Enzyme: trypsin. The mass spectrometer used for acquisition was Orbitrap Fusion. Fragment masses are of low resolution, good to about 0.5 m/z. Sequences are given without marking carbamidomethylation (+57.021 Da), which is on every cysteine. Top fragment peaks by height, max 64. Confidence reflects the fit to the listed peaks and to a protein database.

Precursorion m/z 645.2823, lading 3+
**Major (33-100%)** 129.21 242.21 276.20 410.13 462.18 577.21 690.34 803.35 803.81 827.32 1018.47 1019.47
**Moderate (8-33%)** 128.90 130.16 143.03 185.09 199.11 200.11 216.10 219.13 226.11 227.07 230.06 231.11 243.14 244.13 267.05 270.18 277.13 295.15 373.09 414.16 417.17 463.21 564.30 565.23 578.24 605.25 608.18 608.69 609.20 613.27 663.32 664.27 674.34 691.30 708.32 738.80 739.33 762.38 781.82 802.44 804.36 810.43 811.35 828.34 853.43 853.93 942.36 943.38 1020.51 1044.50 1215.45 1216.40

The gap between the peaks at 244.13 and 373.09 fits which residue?
Between the peaks lies a gap of 128.96, matching glutamate (E), for which the residue mass is 129.04.

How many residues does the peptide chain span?
Number of residues: 16.

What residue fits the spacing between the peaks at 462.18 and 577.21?
The distance between the peaks is 115.03, which fits the residue mass of aspartate (D), 115.03.

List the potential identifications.
NEEFAQSWDHIDGETR
Chance of being right: 99%

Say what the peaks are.
a2 216.10; b2-H2O 226.11; b2-NH3 227.07; b2 244.13; y2 276.20; b3 373.09; y7++ 414.16; y4 462.18; y5 577.21; y5 iso1 578.24; y10++ 608.69; y11-H2O++ 663.32; y6 690.34; y12++ 708.32; y13++ 781.82; y7 827.32; y7 iso1 828.34; y8 942.36; y8 iso1 943.38; y10 1215.45